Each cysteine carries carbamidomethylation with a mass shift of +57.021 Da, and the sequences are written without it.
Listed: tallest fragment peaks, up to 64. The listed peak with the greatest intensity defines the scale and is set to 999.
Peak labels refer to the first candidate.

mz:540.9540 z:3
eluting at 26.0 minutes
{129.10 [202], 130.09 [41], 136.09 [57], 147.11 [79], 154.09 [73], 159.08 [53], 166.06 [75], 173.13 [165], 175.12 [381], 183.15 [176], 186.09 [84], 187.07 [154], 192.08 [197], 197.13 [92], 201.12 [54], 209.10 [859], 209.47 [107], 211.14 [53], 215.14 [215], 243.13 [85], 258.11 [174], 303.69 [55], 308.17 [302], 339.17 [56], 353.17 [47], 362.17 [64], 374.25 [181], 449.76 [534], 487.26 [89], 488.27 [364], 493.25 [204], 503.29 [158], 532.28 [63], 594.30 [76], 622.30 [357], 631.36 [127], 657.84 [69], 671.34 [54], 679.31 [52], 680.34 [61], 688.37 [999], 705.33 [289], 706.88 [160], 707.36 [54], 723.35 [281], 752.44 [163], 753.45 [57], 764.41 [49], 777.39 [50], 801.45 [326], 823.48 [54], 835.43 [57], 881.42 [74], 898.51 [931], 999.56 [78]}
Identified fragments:
175.12  y(1)
183.15  int. PL-CO
186.09  int. GQ
209.10  b(2)
211.14  int. PL
258.11  int. QE
308.17  b(3)
353.17  b(7)-H2O²⁺
362.17  b(7)²⁺
374.25  y(3)
449.76  y(8)²⁺
493.25  b(5)
503.29  y(4)
622.30  b(6)
631.36  y(5)
671.34  y(6)-NH3
688.37  y(6)
705.33  b(7)-H2O
706.88  y(13)²⁺
723.35  b(7)
801.45  y(7)
898.51  y(8)
999.56  y(9)
Candidates, best first:
#1 AHVGQETPLGQEAKR	99%
Theoretical neutral mass: 1619.8380 Da; Precursor error: +1.4 ppm; Share of listed intensity explained: 69%; Bonds covered: 11 of 14; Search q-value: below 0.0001; Protein's organism: Amycolatopsis mediterranei

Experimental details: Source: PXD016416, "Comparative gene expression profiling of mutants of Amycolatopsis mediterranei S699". The sample is from Amycolatopsis mediterranei S699. Peptides were produced with trypsin as the protease. The spectra were recorded on Q Exactive.